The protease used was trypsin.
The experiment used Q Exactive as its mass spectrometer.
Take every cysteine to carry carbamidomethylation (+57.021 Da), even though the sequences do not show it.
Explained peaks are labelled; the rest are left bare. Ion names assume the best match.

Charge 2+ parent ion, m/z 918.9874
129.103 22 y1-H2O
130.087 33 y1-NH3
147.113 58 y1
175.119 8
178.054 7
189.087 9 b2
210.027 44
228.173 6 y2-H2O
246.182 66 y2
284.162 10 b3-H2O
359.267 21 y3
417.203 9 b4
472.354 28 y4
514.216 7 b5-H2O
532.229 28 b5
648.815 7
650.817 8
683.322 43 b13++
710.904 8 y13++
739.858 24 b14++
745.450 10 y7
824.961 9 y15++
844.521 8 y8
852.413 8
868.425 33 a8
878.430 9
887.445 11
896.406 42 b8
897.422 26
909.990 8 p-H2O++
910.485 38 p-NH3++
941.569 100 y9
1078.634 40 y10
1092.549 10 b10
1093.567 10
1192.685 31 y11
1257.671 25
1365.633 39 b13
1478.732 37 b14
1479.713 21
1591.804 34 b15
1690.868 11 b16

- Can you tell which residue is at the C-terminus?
  Lysine (K).

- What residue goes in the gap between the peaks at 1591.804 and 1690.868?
  The match is valine (V): gap 99.064, residue mass 99.068.

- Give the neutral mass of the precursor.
  1835.960 Da. Working: subtract the proton mass 1.00728 from the m/z, then multiply by 2.

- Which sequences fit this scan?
    TSLDDINHPVTGDLLVK 99%

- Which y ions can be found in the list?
  y1, y2, y3, y4, y7, y8, y9, y10, y11, y13 and y15.

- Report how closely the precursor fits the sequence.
  Calculated m/z 918.9887 implies an error of -1.4 ppm.

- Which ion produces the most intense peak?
  That peak, m/z 941.569, is y9: the last 9 residues (PVTGDLLVK), charge 1+.